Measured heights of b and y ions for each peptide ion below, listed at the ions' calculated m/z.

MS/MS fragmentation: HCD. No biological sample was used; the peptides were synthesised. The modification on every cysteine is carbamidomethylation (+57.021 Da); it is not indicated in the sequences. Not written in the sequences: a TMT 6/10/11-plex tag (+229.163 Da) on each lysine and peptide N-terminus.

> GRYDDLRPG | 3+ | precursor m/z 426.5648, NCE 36
-----
173.09 0.60 (y2)
222.15 0.20 (b2^2)
287.19 0.06 (b1)
303.68 0.02 (b3^2)
329.19 0.12 (y3)
361.20 0.57 (b4^2)
418.71 1.00 (b5^2)
442.28 0.88 (y4)
475.25 0.12 (b6^2)
557.30 0.26 (y5)
672.33 0.12 (y6)
835.39 0.06 (y7)
836.41 0.06 (b5)
949.49 0.03 (b6)
-----

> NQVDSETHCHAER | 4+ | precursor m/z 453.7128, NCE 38
-----
175.12 0.27 (y1)
256.63 0.03 (y4^2)
304.16 0.09 (y2)
336.65 0.04 (y5^2)
344.21 0.61 (b1)
375.20 0.25 (y3)
405.18 0.28 (y6^2)
455.70 0.16 (y7^2)
472.27 1.00 (b2)
512.26 0.39 (y4)
520.22 0.03 (y8^2)
563.74 0.12 (y9^2)
571.34 0.04 (b3)
621.25 0.15 (y10^2)
672.29 0.57 (y5)
686.37 0.04 (b4)
809.35 0.23 (y6)
910.39 0.11 (y7)
-----

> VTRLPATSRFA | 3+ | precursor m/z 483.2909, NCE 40
-----
237.12 0.17 (y2)
293.70 1.00 (b3^2)
329.24 0.39 (b1)
350.24 0.07 (b4^2)
375.20 0.09 (y7^2)
430.29 0.27 (b2)
434.28 0.12 (b6^2)
480.26 0.12 (y4)
484.81 0.15 (b7^2)
509.79 0.04 (y9^2)
528.32 0.18 (b8^2)
560.32 0.07 (y10^2)
581.30 0.39 (y5)
652.34 0.43 (y6)
749.39 0.91 (y7)
862.48 0.17 (y8)
-----

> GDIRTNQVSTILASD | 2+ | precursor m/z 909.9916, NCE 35
-----
134.04 0.02 (y1)
221.08 0.17 (y2)
287.19 0.01 (b1)
292.11 0.04 (y3)
402.22 0.32 (b2)
507.78 0.07 (b7^2)
515.30 0.02 (b3)
557.31 0.10 (b8^2)
600.83 0.21 (b9^2)
651.35 1.00 (b10^2)
707.90 0.89 (b11^2)
764.44 0.67 (b12^2)
799.96 0.26 (b13^2)
843.47 0.08 (b14^2)
886.49 0.02 (b6)
1014.55 0.04 (b7)
1200.65 0.02 (b9)
1301.70 0.07 (b10)
1414.79 0.06 (b11)
1417.76 0.11 (y13)
-----

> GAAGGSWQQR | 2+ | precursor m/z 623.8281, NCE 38
-----
175.12 0.83 (y1)
287.19 0.27 (b1)
303.18 0.18 (y2)
358.23 0.42 (b2)
429.27 0.21 (b3)
486.29 0.13 (b4)
543.31 0.21 (b5)
630.34 1.00 (b6)
816.42 0.35 (b7)
818.39 0.29 (y7)
889.43 0.29 (y8)
944.48 0.38 (b8)
960.46 0.11 (y9)
1072.54 0.28 (b9)
-----

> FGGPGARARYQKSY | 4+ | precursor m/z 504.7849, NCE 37
-----
182.08 0.14 (y1)
269.11 0.15 (y2)
367.22 0.05 (b9^3)
377.24 0.07 (b1)
421.57 0.01 (b10^3)
434.26 0.15 (b2)
436.75 0.07 (b7^2)
457.93 0.03 (y9^3)
472.27 0.03 (b8^2)
491.28 1.00 (b3)
509.29 0.04 (y11^3)
528.29 0.04 (y12^3)
537.30 0.03 (y6^2)
547.30 0.15 (y13^3)
572.82 0.16 (y7^2)
626.37 0.14 (y3)
631.85 0.14 (b10^2)
645.36 0.14 (b5)
695.88 0.04 (b11^2)
716.39 0.03 (b6)
754.43 0.03 (y4)
820.45 0.05 (y13^2)
-----

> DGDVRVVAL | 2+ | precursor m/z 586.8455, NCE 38
-----
132.10 0.05 (y1)
203.14 0.08 (y2)
345.20 0.11 (b1)
386.71 0.23 (b5^2)
402.22 0.03 (b2)
436.25 0.07 (b6^2)
485.78 0.09 (b7^2)
517.25 1.00 (b3)
521.30 0.07 (b8^2)
557.38 0.02 (y5)
616.31 0.08 (b4)
656.45 0.73 (y6)
828.49 0.10 (y8)
-----